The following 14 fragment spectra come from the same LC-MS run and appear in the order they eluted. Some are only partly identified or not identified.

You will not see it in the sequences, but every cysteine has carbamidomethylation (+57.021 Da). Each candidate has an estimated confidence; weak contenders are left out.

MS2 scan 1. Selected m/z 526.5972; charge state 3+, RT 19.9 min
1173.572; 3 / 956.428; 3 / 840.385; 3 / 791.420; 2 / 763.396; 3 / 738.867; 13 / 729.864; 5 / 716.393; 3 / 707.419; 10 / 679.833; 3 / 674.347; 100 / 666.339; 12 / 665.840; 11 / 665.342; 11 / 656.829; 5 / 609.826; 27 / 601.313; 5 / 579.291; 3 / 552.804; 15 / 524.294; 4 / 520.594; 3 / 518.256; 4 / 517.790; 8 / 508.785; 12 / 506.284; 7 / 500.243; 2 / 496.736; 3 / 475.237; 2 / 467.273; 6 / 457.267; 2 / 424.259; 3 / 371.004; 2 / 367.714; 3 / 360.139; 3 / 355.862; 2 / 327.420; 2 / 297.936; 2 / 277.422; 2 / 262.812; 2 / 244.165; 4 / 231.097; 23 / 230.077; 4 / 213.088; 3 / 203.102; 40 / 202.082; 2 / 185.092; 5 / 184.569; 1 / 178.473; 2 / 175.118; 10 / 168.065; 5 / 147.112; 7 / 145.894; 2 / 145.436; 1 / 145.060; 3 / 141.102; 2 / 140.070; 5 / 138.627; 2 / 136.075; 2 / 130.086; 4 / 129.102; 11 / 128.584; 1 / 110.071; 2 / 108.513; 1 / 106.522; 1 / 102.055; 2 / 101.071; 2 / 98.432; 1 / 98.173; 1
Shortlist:
1. TEENGNSLARPPHR (high)
Interpreted peaks: imm E (102.055) | imm H (110.071) | y1 (175.118) | NS internal (202.082) | a2 (203.102) | b2-H2O (213.088) | b2 (231.097) | b3 (360.139) | y8 2+ (467.273) | y4 (506.284) | precursor-H2O 3+ (520.594) | y9 2+ (524.294) | y10 2+ (552.804) | y11-NH3 2+ (601.313) | y11 2+ (609.826) | y12-H2O 2+ (665.342) | y12-NH3 2+ (665.840) | y12-NH3 2+ isotope (666.339) | y12 2+ (674.347) | y6-NH3 (716.393) | y13-H2O 2+ (729.864) | y13 2+ (738.867)

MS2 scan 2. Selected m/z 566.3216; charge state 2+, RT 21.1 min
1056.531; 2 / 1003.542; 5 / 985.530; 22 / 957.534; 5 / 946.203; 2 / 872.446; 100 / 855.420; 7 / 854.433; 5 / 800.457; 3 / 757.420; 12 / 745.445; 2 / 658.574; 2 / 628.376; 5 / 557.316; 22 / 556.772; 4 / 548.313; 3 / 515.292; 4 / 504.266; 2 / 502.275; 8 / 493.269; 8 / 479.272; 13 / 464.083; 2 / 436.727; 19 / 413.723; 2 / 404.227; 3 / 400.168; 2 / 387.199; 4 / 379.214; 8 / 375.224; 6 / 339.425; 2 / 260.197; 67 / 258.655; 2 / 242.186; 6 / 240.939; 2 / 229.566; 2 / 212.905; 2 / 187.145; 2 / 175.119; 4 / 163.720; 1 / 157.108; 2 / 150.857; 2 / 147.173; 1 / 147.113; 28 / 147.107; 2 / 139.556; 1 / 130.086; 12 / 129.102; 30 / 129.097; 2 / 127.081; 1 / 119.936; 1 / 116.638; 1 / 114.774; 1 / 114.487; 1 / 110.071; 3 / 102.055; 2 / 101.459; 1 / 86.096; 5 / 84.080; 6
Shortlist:
1. RTEKLEDLK (high)
Interpreted peaks: imm K-NH3 (84.080) | imm L/I (86.096) | imm E (102.055) | y1-H2O (129.102) | y1-NH3 (130.086) | y1 (147.113) | y2-H2O (242.186) | y2 (260.197) | y3 (375.224) | b6 2+ (379.214) | b3 (387.199) | b7 2+ (436.727) | b8 2+ (493.269) | y4 (504.266) | b4 (515.292) | precursor-H2O 2+ (557.316) | b5 (628.376) | y6 (745.445) | b6 (757.420) | b7-H2O (854.433) | b7-NH3 (855.420) | b7 (872.446) | a8 (957.534) | b8 (985.530)

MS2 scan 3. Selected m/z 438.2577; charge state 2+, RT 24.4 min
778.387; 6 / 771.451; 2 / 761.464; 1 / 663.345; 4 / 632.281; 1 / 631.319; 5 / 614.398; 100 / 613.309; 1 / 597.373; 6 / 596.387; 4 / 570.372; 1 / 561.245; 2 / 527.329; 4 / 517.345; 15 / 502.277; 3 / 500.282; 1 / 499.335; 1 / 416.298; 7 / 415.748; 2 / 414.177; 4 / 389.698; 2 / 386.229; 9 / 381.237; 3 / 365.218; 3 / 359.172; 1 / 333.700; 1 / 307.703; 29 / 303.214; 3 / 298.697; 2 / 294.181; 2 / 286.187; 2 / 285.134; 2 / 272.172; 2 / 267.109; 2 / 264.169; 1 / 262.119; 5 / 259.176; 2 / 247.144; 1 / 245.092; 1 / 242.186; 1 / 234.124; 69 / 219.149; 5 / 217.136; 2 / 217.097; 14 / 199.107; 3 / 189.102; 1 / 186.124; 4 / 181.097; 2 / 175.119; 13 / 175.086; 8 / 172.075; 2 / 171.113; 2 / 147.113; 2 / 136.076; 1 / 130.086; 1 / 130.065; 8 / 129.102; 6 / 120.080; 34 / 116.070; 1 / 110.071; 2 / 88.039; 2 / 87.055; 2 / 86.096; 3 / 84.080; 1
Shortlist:
1. NFPTIKR (high)
Interpreted peaks: imm K-NH3 (84.080) | imm L/I (86.096) | a1 (87.055) | imm F (120.080) | PT-CO internal (171.113) | y1 (175.119) | PT-H2O internal (181.097) | PT internal (199.107) | a2 (234.124) | IK internal (242.186) | b2-NH3 (245.092) | y4 2+ (259.176) | b2 (262.119) | y2-NH3 (286.187) | y5-H2O 2+ (298.697) | y2 (303.214) | y5 2+ (307.703) | b3 (359.172) | y6 2+ (381.237) | y3 (416.298) | y4-H2O (499.335) | y4 (517.345) | y5-H2O (596.387) | y5-NH3 (597.373) | y5 (614.398) | y6 (761.464)
Likely also present: VFEHFAK (2+, m/z 439.23): y1 (147.113) | b2 (247.144) | y3 (365.218) | y4 (502.277) | y5 (631.319) | y6 (778.387)

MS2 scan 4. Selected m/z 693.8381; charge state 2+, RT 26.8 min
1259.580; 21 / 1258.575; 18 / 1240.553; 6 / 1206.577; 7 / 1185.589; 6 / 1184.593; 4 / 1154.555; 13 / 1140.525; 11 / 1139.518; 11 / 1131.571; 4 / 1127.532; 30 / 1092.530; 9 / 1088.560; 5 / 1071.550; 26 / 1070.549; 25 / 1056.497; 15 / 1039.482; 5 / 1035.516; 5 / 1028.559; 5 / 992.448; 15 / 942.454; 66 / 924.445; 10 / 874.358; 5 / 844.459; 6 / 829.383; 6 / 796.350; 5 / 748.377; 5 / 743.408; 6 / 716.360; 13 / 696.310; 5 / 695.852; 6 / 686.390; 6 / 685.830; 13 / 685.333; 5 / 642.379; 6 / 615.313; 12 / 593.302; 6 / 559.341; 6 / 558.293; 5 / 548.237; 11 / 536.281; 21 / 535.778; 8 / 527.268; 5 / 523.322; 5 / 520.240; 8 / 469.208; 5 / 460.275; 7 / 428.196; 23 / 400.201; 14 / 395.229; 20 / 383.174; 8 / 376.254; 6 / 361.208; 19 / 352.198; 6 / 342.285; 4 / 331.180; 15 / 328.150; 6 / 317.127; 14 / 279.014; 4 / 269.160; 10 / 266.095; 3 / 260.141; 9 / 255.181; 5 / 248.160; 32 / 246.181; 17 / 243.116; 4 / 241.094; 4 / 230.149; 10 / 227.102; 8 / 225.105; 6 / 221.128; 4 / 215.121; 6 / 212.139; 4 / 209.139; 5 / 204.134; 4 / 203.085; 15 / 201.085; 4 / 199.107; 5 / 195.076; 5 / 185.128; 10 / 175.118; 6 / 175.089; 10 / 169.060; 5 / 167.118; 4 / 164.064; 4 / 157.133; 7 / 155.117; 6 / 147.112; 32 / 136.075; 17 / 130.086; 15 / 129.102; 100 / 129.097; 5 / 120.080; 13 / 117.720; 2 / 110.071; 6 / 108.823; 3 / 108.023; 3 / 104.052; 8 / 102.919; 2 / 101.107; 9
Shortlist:
1. MANPETGYFTKK (medium)
2. MANPETGYFKTK (very low)
Two adjacent residues could be the other way round.
Interpreted peaks, taking the likeliest candidate: imm K (101.107) | imm M (104.052) | imm F (120.080) | y1-H2O (129.102) | y1-NH3 (130.086) | imm Y (136.075) | y1 (147.112) | a2 (175.089) | b2 (203.085) | b3 (317.127) | y3 (376.254) | y4 (523.322) | y9-NH3 2+ (527.268) | y9 2+ (535.778) | y5 (686.390) | y6 (743.408) | y7 (844.459) | y9 (1070.549) | y9 isotope (1071.550) | y10 (1184.593) | y10 isotope (1185.589) | b11 (1240.553)

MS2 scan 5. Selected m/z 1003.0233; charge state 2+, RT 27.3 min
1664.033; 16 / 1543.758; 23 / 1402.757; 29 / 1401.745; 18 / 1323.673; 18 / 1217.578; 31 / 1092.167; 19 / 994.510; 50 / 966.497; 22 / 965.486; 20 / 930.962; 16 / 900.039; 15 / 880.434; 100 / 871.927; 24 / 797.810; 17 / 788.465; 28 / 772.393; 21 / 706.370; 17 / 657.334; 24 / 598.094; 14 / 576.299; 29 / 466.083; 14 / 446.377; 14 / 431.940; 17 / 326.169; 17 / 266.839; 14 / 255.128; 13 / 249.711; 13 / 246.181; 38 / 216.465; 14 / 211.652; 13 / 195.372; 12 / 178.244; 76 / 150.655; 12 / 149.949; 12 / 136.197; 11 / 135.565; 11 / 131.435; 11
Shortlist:
1. IRELYISHSSGSVNTDVK (low)
Interpreted peaks: y2 (246.181) | y5 (576.299) | b12-NH3 2+ (657.334) | b13-H2O 2+ (706.370) | b14 2+ (772.393) | b6 (788.465) | b16-NH3 2+ (871.927) | b16 2+ (880.434) | precursor-NH3 2+ (994.510) | y12 (1217.578)

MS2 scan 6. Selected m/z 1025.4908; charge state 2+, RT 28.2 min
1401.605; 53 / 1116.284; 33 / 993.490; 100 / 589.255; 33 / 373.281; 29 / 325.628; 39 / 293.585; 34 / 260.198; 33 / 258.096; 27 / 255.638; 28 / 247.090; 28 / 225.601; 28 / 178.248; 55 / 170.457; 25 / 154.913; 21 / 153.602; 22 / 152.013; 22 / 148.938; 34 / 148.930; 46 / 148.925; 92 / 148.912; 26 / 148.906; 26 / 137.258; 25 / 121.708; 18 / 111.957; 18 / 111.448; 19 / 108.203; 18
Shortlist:
1. SERDTPQQATATDM[+15.9949]EILK (low)
Interpreted peaks: y2 (260.198) | y3 (373.281) | b5 (589.255) | precursor-CH4SO 2+ (993.490) | b13 (1401.605)

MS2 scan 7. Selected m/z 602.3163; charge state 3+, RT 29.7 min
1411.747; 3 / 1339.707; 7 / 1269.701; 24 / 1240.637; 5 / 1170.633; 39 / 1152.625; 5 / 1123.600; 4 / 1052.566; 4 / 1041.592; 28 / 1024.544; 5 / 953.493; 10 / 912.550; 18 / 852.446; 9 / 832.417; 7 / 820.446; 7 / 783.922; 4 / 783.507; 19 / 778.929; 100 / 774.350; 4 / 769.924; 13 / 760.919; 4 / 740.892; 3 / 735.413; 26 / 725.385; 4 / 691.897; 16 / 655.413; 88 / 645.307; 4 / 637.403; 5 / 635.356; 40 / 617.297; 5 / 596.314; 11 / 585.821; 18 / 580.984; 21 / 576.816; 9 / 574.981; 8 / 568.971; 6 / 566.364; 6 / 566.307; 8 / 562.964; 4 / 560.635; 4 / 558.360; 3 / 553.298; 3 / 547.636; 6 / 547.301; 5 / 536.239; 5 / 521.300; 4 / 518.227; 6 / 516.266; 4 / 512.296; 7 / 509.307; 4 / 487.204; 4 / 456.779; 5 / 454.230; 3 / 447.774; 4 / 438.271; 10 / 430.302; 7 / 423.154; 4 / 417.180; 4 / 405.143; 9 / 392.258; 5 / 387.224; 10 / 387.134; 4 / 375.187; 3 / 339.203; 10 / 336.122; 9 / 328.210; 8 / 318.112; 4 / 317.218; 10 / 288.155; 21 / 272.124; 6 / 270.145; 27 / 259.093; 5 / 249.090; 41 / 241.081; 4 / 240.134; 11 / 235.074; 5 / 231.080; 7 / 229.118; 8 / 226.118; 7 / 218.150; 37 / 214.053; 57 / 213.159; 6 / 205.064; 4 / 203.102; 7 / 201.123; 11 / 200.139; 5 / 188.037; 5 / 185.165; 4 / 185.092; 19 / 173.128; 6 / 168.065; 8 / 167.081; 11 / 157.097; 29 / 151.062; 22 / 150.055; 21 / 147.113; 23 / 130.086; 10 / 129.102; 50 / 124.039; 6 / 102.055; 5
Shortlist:
1. TM[+15.9949]SSIVEEEKPQLVAK (high)
Interpreted peaks: imm E (102.055) | y1-H2O (129.102) | y1-NH3 (130.086) | y1 (147.113) | b2-CH4SO (185.092) | IV-CO internal (185.165) | y2-H2O (200.139) | y2-NH3 (201.123) | IV internal (213.159) | y2 (218.150) | PQ internal (226.118) | VE internal (229.118) | b2-H2O (231.080) | M[+15.9949]S internal (235.074) | EE-H2O internal (241.081) | b2 (249.090) | EE internal (259.093) | SSI-H2O internal (270.145) | b3-CH4SO (272.124) | SSI internal (288.155) | y3 (317.218) | b3-H2O (318.112) | y6 2+ (328.210) | b3 (336.122) | PQL internal (339.203) | SSIV internal (387.224) | y7 2+ (392.258) | b4-H2O (405.143) | b4 (423.154) | y4 (430.302) | PQLV internal (438.271) | y8-H2O 2+ (447.774) | y8 2+ (456.779) | VEEE internal (487.204) | PQLVA internal (509.307) | y9-H2O 2+ (512.296) | b5-H2O (518.227) | y9 2+ (521.300) | b5 (536.239) | y5 (558.360) | y10-H2O 2+ (576.816) | precursor-CH4SO 3+ (580.984) | y10 2+ (585.821) | precursor-H2O 3+ (596.314) | b6-H2O (617.297) | y11 2+ (635.356) | y6 (655.413) | y12 2+ (691.897) | y13 2+ (735.413) | y14-H2O 2+ (769.924) | y14 2+ (778.929) | y7 (783.507) | y15-CH4SO 2+ (820.446) | y15 2+ (852.446) | y8 (912.550) | y9 (1041.592) | y10-H2O (1152.625) | y10 (1170.633) | y11 (1269.701)

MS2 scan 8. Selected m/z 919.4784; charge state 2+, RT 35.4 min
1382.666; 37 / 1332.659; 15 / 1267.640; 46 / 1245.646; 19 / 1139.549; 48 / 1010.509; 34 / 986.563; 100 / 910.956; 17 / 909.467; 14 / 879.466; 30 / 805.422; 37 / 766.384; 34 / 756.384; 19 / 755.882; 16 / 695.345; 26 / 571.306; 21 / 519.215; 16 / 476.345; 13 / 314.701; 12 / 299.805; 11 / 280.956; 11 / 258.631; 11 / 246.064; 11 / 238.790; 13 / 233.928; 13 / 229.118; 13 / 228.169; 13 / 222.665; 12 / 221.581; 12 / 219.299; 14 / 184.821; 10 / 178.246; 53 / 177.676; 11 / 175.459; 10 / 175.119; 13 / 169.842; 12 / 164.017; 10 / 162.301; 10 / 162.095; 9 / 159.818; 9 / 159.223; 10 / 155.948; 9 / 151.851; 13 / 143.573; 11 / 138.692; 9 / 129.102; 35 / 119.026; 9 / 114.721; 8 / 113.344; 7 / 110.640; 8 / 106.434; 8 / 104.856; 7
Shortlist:
1. LDVKDKEMLATAFSNR (high)
Interpreted peaks: y1 (175.119) | b2 (229.118) | b5 (571.306) | y6 (695.345) | y13 2+ (755.882) | y13 2+ isotope (756.384) | y7 (766.384) | y14 2+ (805.422) | y8 (879.466) | precursor-NH3 2+ (910.956) | y9 (1010.509) | y10 (1139.549) | y11 (1267.640) | y12 (1382.666)

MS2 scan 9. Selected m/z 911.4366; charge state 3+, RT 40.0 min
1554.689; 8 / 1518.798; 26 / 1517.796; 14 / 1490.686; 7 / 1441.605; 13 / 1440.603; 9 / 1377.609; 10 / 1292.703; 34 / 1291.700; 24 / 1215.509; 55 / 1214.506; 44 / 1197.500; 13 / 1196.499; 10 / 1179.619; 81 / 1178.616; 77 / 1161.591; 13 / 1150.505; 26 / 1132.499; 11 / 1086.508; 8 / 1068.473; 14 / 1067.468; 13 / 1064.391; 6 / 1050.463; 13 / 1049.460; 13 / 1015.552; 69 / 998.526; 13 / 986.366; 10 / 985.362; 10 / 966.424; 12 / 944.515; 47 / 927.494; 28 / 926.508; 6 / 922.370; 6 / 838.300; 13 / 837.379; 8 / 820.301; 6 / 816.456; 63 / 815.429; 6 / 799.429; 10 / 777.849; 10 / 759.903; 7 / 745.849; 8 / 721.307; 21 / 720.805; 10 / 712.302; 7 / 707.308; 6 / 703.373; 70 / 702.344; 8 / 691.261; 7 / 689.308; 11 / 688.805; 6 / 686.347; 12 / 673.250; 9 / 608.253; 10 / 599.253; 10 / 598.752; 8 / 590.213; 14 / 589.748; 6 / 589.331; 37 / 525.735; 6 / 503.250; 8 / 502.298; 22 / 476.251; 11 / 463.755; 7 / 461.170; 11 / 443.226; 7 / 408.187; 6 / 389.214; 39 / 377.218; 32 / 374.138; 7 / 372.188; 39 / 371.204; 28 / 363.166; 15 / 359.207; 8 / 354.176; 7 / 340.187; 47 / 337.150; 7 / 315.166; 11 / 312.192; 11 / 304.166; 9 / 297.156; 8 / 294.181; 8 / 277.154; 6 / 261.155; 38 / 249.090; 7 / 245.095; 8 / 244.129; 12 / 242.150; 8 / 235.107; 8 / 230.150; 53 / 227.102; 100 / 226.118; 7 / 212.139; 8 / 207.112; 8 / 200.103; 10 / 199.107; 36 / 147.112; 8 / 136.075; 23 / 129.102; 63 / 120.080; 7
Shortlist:
1. TKFPSM[+15.9949]EETM[+15.9949]PEIYAQLNSIQDK (fairly high)
Interpreted peaks: imm F (120.080) | y1-H2O (129.102) | imm Y (136.075) | y1 (147.112) | b2-H2O (212.139) | b2 (230.150) | y2-H2O (244.129) | LNS-H2O internal (297.156) | LNS internal (315.166) | PEI internal (340.187) | b3-H2O (359.207) | YAQ internal (363.166) | y3-H2O (372.188) | M[+15.9949]PE internal (374.138) | b3 (377.218) | QLNS internal (443.226) | PSM[+15.9949]E internal (461.170) | IYAQ internal (476.251) | PEIY internal (503.250) | b9-NH3 2+ (525.735) | PSM[+15.9949]EE internal (590.213) | b10-H2O 2+ (598.752) | b10-NH3 2+ (599.253) | y6-H2O (686.347) | PSM[+15.9949]EET internal (691.261) | PEIYAQ internal (702.344) | b12-NH3 2+ (712.302) | b12 2+ (720.805) | y13 2+ (759.903) | y7-H2O (799.429) | b7 (837.379) | y8-H2O (927.494) | b8 (966.424) | y9-H2O (998.526) | b9-H2O (1049.460) | b9-NH3 (1050.463) | b9 (1067.468) | b9 isotope (1068.473) | y18 2+ (1086.508) | b10-CH4SO (1150.505) | y10-H2O (1161.591) | y10 (1179.619) | b10-H2O (1196.499) | b10-NH3 (1197.500) | b10 (1214.506) | b10 isotope (1215.509) | y11 (1292.703) | b12 (1440.603) | b12 isotope (1441.605) | y13 (1518.798)

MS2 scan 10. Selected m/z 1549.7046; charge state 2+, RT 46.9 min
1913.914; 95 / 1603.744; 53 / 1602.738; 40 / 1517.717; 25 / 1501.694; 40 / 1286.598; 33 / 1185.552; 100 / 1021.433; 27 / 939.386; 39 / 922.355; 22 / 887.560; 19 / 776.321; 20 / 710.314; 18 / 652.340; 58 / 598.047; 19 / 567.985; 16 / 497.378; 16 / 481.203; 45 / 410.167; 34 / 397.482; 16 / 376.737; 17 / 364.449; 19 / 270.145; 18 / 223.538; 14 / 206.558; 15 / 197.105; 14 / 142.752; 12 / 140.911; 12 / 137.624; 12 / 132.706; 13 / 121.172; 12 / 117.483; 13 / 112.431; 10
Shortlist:
1. DNPTAYNYVM[+15.9949]PTITGGTTPYTGDYVQSR (fairly high)
Interpreted peaks: PTA internal (270.145) | b4-H2O (410.167) | b5-H2O (481.203) | y5 (652.340) | PTAYNY internal (710.314) | b7 (776.321) | b8-NH3 (922.355) | b8 (939.386) | b9-NH3 (1021.433) | y10 (1185.552) | y11 (1286.598) | y14 (1501.694) | y15 (1602.738) | y15 isotope (1603.744) | y18 (1913.914)

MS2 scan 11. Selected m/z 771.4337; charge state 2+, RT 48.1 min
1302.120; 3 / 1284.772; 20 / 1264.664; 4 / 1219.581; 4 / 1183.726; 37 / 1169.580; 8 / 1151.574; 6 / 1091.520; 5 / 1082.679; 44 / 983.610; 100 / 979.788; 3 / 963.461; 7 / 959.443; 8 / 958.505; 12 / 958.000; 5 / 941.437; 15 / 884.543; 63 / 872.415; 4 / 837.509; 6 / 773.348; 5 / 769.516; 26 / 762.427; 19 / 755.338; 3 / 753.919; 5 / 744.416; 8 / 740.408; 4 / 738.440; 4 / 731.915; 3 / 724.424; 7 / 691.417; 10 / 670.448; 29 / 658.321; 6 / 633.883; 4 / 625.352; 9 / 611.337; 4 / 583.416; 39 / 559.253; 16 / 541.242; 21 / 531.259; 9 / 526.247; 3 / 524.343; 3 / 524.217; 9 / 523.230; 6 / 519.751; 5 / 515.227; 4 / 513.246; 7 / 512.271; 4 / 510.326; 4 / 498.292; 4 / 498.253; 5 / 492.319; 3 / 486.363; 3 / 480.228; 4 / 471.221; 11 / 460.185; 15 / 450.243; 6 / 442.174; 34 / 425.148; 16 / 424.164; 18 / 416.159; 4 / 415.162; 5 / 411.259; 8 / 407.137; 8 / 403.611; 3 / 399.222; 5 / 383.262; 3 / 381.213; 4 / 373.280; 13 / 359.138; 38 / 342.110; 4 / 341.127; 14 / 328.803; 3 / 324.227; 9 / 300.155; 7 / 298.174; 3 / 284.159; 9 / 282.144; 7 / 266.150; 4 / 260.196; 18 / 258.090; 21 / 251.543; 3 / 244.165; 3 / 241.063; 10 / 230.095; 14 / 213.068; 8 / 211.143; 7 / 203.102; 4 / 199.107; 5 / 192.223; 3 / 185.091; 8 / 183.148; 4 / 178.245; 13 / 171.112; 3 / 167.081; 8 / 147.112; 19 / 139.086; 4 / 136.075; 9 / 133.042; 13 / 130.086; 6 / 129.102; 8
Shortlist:
1. CPTTVVDVSPLLLK (high)
Interpreted peaks: y1-H2O (129.102) | y1-NH3 (130.086) | a1 (133.042) | y1 (147.112) | SP-H2O internal (167.081) | PT-CO internal (171.112) | PL-CO internal (183.148) | SP internal (185.091) | PT internal (199.107) | TT internal (203.102) | PL internal (211.143) | a2 (230.095) | b2 (258.090) | y2 (260.196) | VSP-H2O internal (266.150) | PTT-H2O internal (282.144) | VSP internal (284.159) | SPL internal (298.174) | PTT internal (300.155) | PLL internal (324.227) | b3-H2O (341.127) | b3 (359.138) | y3 (373.280) | PTTV internal (399.222) | SPLL internal (411.259) | b4-H2O (442.174) | b4 (460.185) | y4 (486.363) | PTTVV internal (498.292) | a5 (531.259) | b5-H2O (541.242) | b5 (559.253) | y5 (583.416) | y12-H2O 2+ (633.883) | b6 (658.321) | y6 (670.448) | y13 2+ (691.417) | b7-H2O (755.338) | precursor-H2O 2+ (762.427) | y7 (769.516) | b7 (773.348) | b8 (872.415) | y8 (884.543) | b9-H2O (941.437) | b9 (959.443) | y9 (983.610) | y10 (1082.679) | b11-H2O (1151.574) | b11 (1169.580) | y11 (1183.726) | b12-H2O (1264.664) | y12 (1284.772)

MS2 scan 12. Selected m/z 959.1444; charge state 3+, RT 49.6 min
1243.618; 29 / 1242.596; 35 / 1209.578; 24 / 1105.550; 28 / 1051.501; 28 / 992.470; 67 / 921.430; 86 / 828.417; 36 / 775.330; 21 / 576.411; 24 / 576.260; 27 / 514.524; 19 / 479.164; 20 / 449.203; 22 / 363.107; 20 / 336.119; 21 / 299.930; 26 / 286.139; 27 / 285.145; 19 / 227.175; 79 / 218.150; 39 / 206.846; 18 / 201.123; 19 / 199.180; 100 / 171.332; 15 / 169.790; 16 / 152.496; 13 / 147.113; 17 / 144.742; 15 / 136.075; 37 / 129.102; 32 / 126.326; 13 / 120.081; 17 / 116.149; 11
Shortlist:
1. IILGDYVTTEDGTGVVHIAPTFGADDAK (fairly high)
Interpreted peaks: imm F (120.081) | y1-H2O (129.102) | imm Y (136.075) | y1 (147.113) | a2 (199.180) | y2-NH3 (201.123) | y2 (218.150) | b2 (227.175) | LGD internal (286.139) | GDY internal (336.119) | LGDY internal (449.203) | y6 (576.260) | y17 2+ (828.417) | y9 (921.430) | y10 (992.470) | y21 2+ (1051.501) | y11 (1105.550)

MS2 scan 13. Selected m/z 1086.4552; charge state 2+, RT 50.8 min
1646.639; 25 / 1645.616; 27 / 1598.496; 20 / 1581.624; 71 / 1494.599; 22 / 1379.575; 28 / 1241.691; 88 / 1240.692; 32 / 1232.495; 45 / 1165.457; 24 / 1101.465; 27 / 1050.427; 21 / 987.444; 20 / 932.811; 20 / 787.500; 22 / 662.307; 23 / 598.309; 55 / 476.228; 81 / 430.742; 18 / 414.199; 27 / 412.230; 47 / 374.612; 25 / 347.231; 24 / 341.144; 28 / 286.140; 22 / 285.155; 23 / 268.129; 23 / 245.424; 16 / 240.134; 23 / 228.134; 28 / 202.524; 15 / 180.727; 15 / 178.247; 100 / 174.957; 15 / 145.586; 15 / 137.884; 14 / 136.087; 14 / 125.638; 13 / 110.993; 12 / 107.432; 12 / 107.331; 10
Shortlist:
1. EGVQLSDFMDSGEDWPGM[+15.9949]R (fairly high)
Interpreted peaks: b3-H2O (268.129) | GVQ internal (285.155) | b3 (286.140) | y4-CH4SO (412.230) | b4 (414.199) | y4 (476.228) | y5-CH4SO (598.309) | y5 (662.307) | y9 (1050.427) | y10-CH4SO (1101.465) | y10 (1165.457) | y11-CH4SO (1232.495) | y12-CH4SO (1379.575) | y13-CH4SO (1494.599) | y14-CH4SO (1581.624) | y14 (1645.616)

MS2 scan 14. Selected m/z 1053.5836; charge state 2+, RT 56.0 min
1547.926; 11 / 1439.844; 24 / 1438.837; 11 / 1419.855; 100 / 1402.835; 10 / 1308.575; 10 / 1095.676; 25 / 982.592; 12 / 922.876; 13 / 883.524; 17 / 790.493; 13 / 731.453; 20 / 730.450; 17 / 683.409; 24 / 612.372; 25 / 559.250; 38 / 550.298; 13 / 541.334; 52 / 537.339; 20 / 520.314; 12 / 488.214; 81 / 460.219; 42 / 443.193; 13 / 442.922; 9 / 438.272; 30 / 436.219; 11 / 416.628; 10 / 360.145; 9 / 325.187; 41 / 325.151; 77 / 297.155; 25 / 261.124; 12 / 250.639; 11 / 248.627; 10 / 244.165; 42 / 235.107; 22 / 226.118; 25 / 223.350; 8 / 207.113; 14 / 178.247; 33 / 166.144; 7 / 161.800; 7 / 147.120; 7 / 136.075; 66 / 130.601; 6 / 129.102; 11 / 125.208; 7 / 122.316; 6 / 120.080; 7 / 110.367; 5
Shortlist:
1. [-17.0265]-QNVYAQPQVIVTVAAPSLPK (high)
Interpreted peaks: y1-H2O (129.102) | imm Y (136.075) | YA-CO internal (207.113) | QP internal (226.118) | YA internal (235.107) | y2 (244.165) | a3 (297.155) | b3 (325.151) | PQV internal (325.187) | PQVI internal (438.272) | a4 (460.219) | b4 (488.214) | PQVIV internal (537.339) | y5 (541.334) | b5 (559.250) | y6 (612.372) | y7 (683.409) | y9 (883.524) | y10 (982.592) | y11 (1095.676) | y14-NH3 (1402.835) | y14 (1419.855) | y15 (1547.926)

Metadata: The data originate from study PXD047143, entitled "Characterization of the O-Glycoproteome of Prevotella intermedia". The sample was sourced from Prevotella intermedia ATCC 25611 = DSM 20706. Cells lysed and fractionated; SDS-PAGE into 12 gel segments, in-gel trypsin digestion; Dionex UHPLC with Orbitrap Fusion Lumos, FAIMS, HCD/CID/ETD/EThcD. Conditions of this sample: strain: ATCC 25611. The protease here was trypsin. For these measurements the instrument was Orbitrap Fusion Lumos.